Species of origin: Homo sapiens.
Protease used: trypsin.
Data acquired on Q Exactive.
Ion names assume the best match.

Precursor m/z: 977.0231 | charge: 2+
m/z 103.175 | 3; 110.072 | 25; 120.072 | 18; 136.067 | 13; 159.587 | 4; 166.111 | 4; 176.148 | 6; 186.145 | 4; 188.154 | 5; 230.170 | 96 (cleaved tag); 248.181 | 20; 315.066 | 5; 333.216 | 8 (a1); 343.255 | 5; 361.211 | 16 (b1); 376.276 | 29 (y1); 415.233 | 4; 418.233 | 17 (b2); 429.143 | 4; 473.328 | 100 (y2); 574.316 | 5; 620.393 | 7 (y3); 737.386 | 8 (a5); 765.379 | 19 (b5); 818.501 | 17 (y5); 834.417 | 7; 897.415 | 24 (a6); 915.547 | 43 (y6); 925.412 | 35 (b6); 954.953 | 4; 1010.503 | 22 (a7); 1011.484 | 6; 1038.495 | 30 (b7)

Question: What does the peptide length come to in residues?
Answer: Residue count: 13.

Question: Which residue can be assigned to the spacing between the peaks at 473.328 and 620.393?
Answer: That is a gap of 147.065, so it matches phenylalanine (F) (residue mass 147.068).

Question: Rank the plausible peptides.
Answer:
* [TMT6plex]-MGPSYC[Carbamidomethyl]LPPTFPK[TMT6plex] (99%)